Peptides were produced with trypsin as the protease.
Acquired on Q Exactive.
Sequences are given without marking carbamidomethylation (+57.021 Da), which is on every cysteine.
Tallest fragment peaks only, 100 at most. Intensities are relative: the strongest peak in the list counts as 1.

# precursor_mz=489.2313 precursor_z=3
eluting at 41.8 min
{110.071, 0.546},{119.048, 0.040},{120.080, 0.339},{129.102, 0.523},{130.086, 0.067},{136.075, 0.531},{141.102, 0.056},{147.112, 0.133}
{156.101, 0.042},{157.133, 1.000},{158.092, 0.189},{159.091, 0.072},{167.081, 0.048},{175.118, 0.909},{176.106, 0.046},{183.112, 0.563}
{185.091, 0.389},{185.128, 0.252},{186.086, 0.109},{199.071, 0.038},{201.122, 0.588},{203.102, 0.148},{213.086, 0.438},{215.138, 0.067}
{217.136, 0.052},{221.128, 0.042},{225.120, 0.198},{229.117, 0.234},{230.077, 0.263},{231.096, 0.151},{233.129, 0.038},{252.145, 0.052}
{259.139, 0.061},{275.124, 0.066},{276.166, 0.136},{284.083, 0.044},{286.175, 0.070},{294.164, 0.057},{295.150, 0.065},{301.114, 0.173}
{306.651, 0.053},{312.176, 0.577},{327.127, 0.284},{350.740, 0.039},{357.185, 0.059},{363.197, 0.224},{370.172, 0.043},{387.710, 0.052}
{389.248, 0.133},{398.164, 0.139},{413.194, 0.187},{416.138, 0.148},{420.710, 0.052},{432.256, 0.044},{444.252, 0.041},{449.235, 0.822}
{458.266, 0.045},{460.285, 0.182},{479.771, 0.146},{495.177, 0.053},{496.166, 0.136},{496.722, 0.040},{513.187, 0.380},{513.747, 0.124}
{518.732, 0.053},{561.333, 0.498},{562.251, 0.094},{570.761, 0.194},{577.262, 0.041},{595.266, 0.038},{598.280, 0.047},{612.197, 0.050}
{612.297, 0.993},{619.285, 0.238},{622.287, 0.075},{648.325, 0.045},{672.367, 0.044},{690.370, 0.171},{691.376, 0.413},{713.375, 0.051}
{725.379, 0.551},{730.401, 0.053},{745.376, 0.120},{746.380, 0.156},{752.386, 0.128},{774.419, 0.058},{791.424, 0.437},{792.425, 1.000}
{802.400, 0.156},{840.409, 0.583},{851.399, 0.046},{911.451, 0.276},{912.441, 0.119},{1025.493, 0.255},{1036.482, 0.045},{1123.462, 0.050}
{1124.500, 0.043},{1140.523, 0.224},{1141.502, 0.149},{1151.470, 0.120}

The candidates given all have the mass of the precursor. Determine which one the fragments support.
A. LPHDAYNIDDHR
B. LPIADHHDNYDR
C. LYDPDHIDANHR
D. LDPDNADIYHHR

D
Count of matched b and y ions: 2 for A, 1 for B, 6 for C and 16 for D.

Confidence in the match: very high, 99%
Annotated peaks: 110.071 is imm(H); 136.075 is imm(Y); 158.092 is y1-17; 175.118 is y1; 185.091 is int DP-28; 186.086 is int NA; 201.122 is a2; 213.086 is int DP; 225.120 is y3^2; 229.117 is b2; 230.077 is int DN; 275.124 is int HH; 294.164 is y2-18; 295.150 is y2-17; 301.114 is int DNA; 306.651 is y4^2; 312.176 is y2; 327.127 is int PDN; 363.197 is y5^2; 398.164 is int PDNA; 413.194 is y10^3; 416.138 is int DNAD; 420.710 is y6^2; 449.235 is y3; 562.251 is y9-17^2; 570.761 is y9^2; 595.266 is y4-17; 612.297 is y4; 619.285 is y10^2; 725.379 is y5; 840.409 is y6; 911.451 is y7; 1025.493 is y8; 1140.523 is y9